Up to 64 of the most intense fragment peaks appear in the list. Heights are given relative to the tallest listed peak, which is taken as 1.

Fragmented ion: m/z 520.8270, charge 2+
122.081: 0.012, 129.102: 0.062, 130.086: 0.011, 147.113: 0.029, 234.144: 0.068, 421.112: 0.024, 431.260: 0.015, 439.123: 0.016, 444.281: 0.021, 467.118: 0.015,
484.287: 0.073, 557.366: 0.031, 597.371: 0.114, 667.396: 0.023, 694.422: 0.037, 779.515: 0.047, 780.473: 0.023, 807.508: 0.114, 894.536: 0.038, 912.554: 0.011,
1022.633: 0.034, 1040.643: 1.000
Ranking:
- RLVDLPISK (almost certain, 99%)
Mods: none | Formula: C47H85N13O13 | Matched intensity: 91% | Cleavages seen: 5 of 8 | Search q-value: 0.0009
Peak identities:
- y1, 147.113
- y2, 234.144
- y4, 444.281
- y5, 557.366
- b4, 484.287
- b5, 597.371
- b6, 694.422
- b7, 807.508
- b8, 894.536
- y1-H2O, 129.102
- y1-NH3, 130.086
- a7, 779.515
- parent, 1040.643

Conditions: The material is from Homo sapiens. Measurement was carried out with no protease digestion. The measurements were made on Orbitrap Fusion Lumos.